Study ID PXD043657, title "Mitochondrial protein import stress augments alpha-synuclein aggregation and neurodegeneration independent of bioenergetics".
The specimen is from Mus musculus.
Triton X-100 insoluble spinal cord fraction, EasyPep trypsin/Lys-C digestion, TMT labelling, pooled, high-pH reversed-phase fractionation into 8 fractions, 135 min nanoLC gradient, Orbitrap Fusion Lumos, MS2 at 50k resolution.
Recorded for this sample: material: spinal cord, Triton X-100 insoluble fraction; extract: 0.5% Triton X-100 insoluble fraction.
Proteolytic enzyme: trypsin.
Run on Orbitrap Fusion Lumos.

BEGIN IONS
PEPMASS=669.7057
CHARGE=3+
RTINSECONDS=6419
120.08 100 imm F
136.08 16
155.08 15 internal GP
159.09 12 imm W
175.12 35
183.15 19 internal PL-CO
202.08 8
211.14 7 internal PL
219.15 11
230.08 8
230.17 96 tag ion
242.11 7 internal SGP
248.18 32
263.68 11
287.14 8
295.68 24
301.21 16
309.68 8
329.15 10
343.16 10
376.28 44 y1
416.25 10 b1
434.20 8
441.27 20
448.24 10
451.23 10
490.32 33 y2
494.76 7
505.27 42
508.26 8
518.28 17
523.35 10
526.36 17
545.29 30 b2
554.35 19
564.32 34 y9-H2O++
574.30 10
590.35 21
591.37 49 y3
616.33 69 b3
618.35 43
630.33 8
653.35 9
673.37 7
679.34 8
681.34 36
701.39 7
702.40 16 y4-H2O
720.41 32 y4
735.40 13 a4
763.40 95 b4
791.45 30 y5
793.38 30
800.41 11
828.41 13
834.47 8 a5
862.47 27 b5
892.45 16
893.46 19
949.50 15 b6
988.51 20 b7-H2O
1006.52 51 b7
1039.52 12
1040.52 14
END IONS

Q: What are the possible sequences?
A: [TMT6plex]-WEAFVSGPLAETNK[TMT6plex] 0.99

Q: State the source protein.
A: Serine/threonine-protein phosphatase 6 regulatory subunit 1 (Ppp6r1, Q7TSI3), residues 502 to 515.